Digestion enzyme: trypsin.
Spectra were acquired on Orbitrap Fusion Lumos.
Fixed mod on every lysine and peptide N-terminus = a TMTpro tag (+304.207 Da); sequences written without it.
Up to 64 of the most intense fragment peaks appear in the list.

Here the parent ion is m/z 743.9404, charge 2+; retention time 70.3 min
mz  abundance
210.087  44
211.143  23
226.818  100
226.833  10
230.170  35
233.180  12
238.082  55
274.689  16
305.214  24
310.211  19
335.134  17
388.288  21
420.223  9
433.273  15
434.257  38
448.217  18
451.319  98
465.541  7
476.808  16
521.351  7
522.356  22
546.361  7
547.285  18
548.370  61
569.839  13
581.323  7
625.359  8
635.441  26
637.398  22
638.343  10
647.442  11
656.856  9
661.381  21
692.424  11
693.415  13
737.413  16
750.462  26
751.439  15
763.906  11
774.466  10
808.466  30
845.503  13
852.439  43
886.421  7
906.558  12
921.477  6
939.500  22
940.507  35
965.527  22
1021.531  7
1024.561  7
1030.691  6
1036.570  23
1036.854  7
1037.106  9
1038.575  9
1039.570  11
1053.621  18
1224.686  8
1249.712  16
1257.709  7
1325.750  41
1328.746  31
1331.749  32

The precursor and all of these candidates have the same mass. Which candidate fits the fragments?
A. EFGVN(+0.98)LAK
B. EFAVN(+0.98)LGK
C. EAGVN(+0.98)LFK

Answer: A
Tally of matched b and y ions: 13 for A, 7 for B and 5 for C.

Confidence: confident, 99%
Annotated peaks: y1 at 451.319 | y2 at 522.356 | y3 at 635.441 | y4 at 750.462 | y6 at 906.558 | y7 at 1053.621 | b1 at 434.257 | b2 at 581.323 | b3 at 638.343 | b4 at 737.413 | b5 at 852.439 | b6 at 965.527 | b7 at 1036.570 | intact tag at 305.214